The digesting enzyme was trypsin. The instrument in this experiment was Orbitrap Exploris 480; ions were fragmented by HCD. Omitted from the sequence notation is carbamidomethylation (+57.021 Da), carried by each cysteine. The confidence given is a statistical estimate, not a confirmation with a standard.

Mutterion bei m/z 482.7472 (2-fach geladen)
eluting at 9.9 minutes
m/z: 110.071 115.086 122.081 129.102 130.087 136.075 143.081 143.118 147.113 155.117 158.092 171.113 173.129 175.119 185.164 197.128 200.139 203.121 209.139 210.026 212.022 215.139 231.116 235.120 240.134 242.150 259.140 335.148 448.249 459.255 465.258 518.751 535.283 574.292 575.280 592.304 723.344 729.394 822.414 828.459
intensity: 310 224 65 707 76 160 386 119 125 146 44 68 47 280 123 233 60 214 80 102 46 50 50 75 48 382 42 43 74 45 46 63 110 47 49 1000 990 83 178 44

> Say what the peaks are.
175.119: y(1)+
448.249: y(4)+
535.283: y(5)+
592.304: y(6)+
723.344: y(7)+
822.414: y(8)+
143.081: b(2)+
242.150: b(3)+
158.092: y(1)-NH3+
259.140: y(2)-NH3+
574.292: y(6)-H2O+
575.280: y(6)-NH3+
115.086: a(2)+
143.118: internal AV-CO
171.113: internal AV
203.121: internal VM-CO
231.116: internal VM

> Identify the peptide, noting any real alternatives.
AAVMGSTATR
Confidence: very high

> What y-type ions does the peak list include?
y1, y4, y5, y6, y7 and y8.